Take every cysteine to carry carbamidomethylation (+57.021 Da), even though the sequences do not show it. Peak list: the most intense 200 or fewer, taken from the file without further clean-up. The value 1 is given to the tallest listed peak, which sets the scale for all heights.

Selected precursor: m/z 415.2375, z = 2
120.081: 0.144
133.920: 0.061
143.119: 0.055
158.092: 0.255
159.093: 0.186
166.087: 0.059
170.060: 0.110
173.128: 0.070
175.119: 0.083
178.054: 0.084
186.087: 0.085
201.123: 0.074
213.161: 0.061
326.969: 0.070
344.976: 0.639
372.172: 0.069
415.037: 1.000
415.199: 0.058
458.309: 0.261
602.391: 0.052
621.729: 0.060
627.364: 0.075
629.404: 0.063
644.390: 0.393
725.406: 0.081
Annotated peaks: 644.390 is y5, 458.309 is y4, 158.092 is a2, 159.093 is imm. W, 186.087 is b2, 175.119 is y1, 627.364 is y5-NH3, 372.172 is b3
Assignment: NAWGILR
Probability correct: 85%
Lower-ranked matches: none close
Error: -0.2 ppm
Bond coverage: 3 of 6
From protein: Eukaryotic translation initiation factor 3 subunit D (EIF3D, O15371)
Location: 486-492
Organism: Homo sapiens
Observed mass: 828.460 Da
Termini: one end was not made by the enzyme
Residues whose order the peaks leave open: N1-A2, G4-L6

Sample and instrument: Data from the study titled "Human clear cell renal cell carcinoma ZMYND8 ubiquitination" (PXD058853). Sample from Homo sapiens. The sample: strain: HEK293T; material: cell lysate immunoprecipitate; genotype: overexpression of tagged ZMYND8, ubiquitin and SPOP. Protease used: trypsin. Measurements were performed with LTQ Orbitrap Elite as the instrument. Where isotope peaks gave a fragment's charge, it was converted to its singly charged m/z.